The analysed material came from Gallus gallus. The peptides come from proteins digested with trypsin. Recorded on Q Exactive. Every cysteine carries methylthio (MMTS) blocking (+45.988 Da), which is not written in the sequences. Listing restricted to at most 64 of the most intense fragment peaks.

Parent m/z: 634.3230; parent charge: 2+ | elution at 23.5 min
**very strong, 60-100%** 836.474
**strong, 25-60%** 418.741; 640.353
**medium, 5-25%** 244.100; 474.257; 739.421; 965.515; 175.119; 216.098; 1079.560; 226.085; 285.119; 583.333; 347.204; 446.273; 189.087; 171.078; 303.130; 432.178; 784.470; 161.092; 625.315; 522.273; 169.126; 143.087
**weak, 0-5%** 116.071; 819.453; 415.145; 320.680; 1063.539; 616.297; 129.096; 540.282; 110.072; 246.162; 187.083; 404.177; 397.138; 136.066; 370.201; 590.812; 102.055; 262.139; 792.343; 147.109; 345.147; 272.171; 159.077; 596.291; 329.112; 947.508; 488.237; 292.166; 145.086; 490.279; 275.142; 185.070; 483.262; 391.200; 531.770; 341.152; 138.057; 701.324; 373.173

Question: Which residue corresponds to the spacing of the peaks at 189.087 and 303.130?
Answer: Gap: 114.043 | Match: asparagine (N) | Residue mass: 114.043

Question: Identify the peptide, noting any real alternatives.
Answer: STNEPVGHVTAR
ID confidence: firm

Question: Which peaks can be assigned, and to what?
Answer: 102.055 -> immonium E; 110.072 -> immonium H; 161.092 -> a2; 171.078 -> b2-H2O; 175.119 -> y1; 189.087 -> b2; 216.098 -> internal TN; 285.119 -> b3-H2O; 303.130 -> b3; 320.680 -> y6++; 347.204 -> y3; 415.145 -> b4-NH3; 418.741 -> y8++; 446.273 -> y4; 474.257 -> y9-H2O++; 483.262 -> y9++; 490.279 -> internal PVGHV; 531.770 -> y10-NH3++; 540.282 -> y10++; 583.333 -> y5; 590.812 -> y11++; 625.315 -> parent-H2O++; 640.353 -> y6; 739.421 -> y7; 819.453 -> y8-NH3; 836.474 -> y8; 947.508 -> y9-H2O; 965.515 -> y9; 1079.560 -> y10

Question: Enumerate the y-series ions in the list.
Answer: y1, y3, y4, y5, y6, y7, y8, y9, y10 and y11.

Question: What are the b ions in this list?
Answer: b2 and b3.

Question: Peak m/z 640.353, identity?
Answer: What appears at m/z 640.353 is y6, namely the last 6 residues (GHVTAR), charge 1+.

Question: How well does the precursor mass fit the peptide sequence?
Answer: Using the theoretical m/z of 634.3231, one obtains an error of -0.2 ppm.